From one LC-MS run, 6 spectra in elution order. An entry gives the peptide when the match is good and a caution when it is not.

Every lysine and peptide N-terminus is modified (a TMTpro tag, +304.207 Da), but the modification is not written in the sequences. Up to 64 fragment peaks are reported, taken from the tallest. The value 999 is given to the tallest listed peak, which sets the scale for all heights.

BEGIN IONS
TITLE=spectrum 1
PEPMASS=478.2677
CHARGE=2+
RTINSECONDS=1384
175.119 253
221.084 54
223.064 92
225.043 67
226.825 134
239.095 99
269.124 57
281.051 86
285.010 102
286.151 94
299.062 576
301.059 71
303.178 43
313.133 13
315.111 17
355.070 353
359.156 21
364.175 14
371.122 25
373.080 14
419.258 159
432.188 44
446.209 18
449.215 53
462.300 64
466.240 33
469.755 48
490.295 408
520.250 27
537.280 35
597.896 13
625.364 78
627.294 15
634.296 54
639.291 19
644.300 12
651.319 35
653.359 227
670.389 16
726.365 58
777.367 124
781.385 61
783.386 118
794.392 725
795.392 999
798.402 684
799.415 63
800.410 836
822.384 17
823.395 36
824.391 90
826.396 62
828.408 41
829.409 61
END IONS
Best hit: none found

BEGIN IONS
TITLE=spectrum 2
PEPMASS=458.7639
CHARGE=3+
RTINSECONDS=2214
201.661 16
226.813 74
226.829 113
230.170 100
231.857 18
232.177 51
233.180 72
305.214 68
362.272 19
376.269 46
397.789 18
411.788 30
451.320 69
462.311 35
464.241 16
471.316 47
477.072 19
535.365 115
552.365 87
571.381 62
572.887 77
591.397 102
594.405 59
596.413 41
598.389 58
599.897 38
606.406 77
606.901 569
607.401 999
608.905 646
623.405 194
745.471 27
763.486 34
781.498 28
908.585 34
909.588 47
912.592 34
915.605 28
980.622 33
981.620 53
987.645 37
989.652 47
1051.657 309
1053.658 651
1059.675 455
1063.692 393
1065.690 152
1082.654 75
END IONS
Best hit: none found

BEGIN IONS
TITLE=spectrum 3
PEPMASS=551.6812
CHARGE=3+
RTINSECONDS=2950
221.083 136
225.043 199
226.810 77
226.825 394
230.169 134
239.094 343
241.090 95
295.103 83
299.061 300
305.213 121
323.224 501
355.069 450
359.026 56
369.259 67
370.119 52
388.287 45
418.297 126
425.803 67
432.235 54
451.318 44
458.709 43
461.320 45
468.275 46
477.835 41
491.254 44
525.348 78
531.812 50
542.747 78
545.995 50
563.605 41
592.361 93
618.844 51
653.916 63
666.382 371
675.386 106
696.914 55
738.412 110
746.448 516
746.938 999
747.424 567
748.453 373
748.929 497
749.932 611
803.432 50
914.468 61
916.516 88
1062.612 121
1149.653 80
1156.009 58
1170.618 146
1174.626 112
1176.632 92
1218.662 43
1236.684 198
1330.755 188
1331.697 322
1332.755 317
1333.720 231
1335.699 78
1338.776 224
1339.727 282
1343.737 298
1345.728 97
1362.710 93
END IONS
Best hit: KIAQLGSTAR
How sure: 0.80
Next best: something else (confidence 0.20)
Ion assignments: 305.21 (whole tag), 369.26 (b1++), 425.80 (b2++), 461.32 (b3++), 491.25 (y5+), 525.35 (b4++), 653.92 (b7++), 803.43 (y8+), 916.52 (y9+)

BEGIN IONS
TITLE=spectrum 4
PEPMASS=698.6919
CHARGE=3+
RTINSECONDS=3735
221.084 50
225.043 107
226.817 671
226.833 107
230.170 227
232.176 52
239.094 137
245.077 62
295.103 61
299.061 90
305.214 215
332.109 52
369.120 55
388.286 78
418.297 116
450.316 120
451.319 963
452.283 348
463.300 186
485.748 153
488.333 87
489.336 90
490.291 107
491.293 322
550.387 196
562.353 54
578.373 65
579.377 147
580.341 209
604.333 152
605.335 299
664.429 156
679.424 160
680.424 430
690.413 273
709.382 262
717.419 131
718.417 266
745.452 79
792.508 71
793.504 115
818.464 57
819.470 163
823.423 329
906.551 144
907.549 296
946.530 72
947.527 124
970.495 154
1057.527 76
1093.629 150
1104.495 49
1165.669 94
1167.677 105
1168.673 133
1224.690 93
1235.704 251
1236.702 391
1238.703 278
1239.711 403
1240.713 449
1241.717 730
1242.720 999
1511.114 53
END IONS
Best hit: FQENFSEDENVK
How sure: 0.99
Monoisotopic mass: 2093.0562 Da | Protein's organism: Bdellovibrio bacteriovorus
Ion assignments: 305.21 (whole tag), 332.11 (int. SED), 451.32 (y1+), 452.28 (b1+), 550.39 (y2+), 580.34 (b2+), 664.43 (y3+), 709.38 (b3+), 823.42 (b4+), 970.50 (b5+), 1057.53 (b6+)

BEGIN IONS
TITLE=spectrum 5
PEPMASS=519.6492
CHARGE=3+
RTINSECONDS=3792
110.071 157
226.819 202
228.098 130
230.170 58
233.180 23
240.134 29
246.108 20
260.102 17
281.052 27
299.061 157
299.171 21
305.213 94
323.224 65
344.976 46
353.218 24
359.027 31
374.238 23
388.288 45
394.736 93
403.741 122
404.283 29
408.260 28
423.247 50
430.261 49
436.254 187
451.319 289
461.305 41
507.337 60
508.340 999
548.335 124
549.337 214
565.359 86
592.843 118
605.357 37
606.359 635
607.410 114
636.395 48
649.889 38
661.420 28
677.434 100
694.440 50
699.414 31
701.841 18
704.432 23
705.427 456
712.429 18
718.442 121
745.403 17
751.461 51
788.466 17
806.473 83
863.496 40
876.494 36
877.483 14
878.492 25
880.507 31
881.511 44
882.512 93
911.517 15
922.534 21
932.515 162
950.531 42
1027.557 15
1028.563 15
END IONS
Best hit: MIGVTGSVGK
How sure: 0.99
Monoisotopic mass: 1555.9253 Da | Protein's organism: Bdellovibrio bacteriovorus
Ion assignments: 228.10 (int. TGS-H2O), 246.11 (int. TGS), 305.21 (whole tag), 408.26 (a1+), 436.25 (b1+), 451.32 (y1+), 508.34 (y2+), 549.34 (b2+), 606.36 (b3+), 607.41 (y3+), 677.43 (a4+), 694.44 (y4+), 705.43 (b4+), 751.46 (y5+), 788.47 (b5-H2O+), 806.47 (b5+), 863.50 (b6+), 922.53 (a7+), 932.52 (b7-H2O+), 950.53 (b7+)

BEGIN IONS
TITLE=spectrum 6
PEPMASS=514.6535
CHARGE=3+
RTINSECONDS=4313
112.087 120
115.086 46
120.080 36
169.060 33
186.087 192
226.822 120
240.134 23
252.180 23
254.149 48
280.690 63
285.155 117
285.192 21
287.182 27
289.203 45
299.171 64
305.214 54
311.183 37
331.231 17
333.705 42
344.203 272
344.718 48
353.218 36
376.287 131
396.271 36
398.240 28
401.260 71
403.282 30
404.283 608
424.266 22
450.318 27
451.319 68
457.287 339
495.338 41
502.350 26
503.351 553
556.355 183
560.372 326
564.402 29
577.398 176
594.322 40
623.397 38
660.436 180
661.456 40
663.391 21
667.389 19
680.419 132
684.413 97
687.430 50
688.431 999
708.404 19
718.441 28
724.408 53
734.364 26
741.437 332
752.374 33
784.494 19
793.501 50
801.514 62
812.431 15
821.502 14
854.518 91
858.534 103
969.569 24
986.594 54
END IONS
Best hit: none found

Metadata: Source organism: Bdellovibrio bacteriovorus HD100. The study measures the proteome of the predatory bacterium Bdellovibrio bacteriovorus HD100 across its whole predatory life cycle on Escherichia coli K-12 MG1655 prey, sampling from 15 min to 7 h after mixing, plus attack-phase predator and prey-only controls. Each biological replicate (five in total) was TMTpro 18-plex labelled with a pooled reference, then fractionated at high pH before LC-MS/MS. Digest: trypsin. The instrument in this experiment was Orbitrap Fusion Lumos.